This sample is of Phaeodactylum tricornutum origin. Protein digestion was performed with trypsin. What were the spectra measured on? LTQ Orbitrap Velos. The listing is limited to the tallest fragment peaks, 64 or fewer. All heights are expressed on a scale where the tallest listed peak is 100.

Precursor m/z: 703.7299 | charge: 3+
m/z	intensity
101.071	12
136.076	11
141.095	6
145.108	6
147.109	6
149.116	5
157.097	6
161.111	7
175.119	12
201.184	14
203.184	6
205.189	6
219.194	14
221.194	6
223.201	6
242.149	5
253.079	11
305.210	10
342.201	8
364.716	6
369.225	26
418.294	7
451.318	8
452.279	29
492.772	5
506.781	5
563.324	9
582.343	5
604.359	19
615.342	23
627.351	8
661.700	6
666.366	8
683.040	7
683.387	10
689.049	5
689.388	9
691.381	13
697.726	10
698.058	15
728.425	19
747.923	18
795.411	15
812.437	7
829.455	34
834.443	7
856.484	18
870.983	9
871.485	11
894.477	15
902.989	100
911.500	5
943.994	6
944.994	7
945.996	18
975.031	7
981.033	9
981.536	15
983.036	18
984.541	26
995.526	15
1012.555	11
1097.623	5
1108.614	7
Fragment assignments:
175.119: y(1) +R
369.225: y(3) +PP
582.343: y(5) +GR
683.387: y(6) +T
342.201: y(6)^2
812.437: y(7) +E
911.500: y(8) +V
1012.555: y(9) +T
506.781: y(9)^2
563.324: y(10)^2 +L
627.351: y(11)^2 +Q
691.381: y(12)^2 +Q
747.923: y(13)^2 +L
829.455: y(14)^2 +Y
452.279: b(1) +[iTRAQ8plex]-F
615.342: b(2) +Y
728.425: b(3) +L
856.484: b(4) +Q
984.541: b(5) +Q
1097.623: b(6) +L
870.983: b(12)^2
666.366: y(6)-NH3
795.411: y(7)-NH3
894.477: y(8)-NH3
995.526: y(9)-NH3
1108.614: y(10)-NH3
697.726: p-H2O^3
698.058: p-NH3^3
242.149: int(LQ)
101.071: Imm-Q
136.076: Imm-Y
305.210: whole tag
871.485: b(12)^2+i
Best hit: [iTRAQ8plex]-FYLQQLTVETGRPPR
How sure: firm
Modifications: an iTRAQ 8-plex tag on the N-terminus
Calculated monoisotopic mass: 2108.1685 Da
Backbone bonds with an ion: 12 of 14
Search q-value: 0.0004
Organism: Phaeodactylum tricornutum
Order not fixed by the main ion series: G11-R12